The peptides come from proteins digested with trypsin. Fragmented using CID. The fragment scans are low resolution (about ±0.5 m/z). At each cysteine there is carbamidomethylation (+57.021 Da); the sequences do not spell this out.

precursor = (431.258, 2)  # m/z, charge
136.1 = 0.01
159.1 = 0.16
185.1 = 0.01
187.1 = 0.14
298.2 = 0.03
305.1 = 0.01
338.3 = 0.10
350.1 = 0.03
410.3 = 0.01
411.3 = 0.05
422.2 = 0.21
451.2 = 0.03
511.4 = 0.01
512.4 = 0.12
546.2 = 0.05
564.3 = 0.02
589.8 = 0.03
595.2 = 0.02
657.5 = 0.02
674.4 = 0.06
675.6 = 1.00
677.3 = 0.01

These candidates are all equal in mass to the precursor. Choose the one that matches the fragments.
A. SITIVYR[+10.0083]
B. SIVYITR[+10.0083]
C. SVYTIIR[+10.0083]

Option C: SVYTIIR[+10.0083]. Matching b and y ions: 2 for A, 2 for B and 11 for C.

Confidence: 0.99
Annotated peaks: y1 = 185.1 | y2 = 298.2 | y3 = 411.3 | y4 = 512.4 | y5 = 675.6 | y5(2+) = 338.3 | b2 = 187.1 | b3 = 350.1 | b4 = 451.2 | b5 = 564.3 | b5-18 = 546.2 | a2 = 159.1 | precursor-18(2+) = 422.2 | imm(Y) = 136.1